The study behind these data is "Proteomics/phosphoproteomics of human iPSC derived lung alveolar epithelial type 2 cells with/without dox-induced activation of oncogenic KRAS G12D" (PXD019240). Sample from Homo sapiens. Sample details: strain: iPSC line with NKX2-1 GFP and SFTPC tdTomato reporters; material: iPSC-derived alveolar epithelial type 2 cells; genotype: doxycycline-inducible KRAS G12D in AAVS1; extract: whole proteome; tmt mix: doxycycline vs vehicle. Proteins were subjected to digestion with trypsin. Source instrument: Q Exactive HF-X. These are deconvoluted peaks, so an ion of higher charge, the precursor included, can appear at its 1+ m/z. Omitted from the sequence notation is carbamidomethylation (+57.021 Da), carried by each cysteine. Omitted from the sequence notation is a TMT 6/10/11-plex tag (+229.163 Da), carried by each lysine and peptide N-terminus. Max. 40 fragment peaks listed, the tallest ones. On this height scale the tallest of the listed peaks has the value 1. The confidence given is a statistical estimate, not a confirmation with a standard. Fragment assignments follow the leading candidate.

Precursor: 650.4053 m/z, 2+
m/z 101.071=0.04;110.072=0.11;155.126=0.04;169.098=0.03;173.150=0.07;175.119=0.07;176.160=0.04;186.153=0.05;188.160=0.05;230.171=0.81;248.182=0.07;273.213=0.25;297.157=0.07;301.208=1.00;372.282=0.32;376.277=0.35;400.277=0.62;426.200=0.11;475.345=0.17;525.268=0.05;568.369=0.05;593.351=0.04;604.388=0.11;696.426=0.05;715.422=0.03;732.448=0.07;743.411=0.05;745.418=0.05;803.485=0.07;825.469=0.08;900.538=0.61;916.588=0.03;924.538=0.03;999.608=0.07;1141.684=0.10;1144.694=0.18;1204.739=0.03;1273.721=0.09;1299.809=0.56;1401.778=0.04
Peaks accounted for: 301.208: b1, 230.171: tag ion, 400.277: b2, 900.538: y6, 1299.809: prec, 376.277: y1, 372.282: a2, 273.213: a1, 475.345: y2, 604.388: y3, 426.200: PAQE internal, 825.469: b6, 732.448: y4, 803.485: y5, 297.157: PAQ internal, 999.608: y7, 525.268: PAQEV internal, 568.369: b4, 696.426: b5, 101.071: imm(Q), 169.098: PA internal, 715.422: y4-NH3, 924.538: b7
Top candidate: AVPAQEVK
Estimated probability: 99%
Also possible: none in contention
Mods: only the fixed ones
Calculated monoisotopic mass: 1298.7964 Da
Share of listed intensity explained: 83%
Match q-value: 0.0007
Protein match: Nuclear receptor coactivator 6 (NCOA6, Q14686)
Position in protein: 1443-1450
Observed mass: 1298.796 Da
Order not shown by the fragments: none